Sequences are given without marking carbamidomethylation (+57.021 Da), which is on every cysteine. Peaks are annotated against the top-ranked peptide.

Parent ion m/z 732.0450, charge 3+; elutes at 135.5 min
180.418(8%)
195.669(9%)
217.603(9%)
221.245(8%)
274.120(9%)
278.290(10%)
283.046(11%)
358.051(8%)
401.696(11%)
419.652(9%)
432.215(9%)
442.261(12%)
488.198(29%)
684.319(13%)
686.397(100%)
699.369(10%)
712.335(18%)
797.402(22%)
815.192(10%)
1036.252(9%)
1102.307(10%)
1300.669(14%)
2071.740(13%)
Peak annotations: 686.397 -> y_6, 1300.669 -> y_12, 699.369 -> y_13 2+ +P, 488.198 -> b_5, 684.319 -> b_7 +PV, 797.402 -> b_8 +I
Proposed sequence: PSSTDPVIPPITMGDPPIGFR - probable, 90%
Elemental formula: C99H156N24O30S | Calculated monoisotopic mass: 2193.1140 Da | Precursor mass error: -0.4 ppm | From protein: Pyruvate carboxylase (PC, A0A671YZ76) | Organism: Sparus aurata

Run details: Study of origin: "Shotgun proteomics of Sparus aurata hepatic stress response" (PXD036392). Organism of origin: Sparus aurata. Protease used: trypsin. What were the spectra measured on? Q Exactive.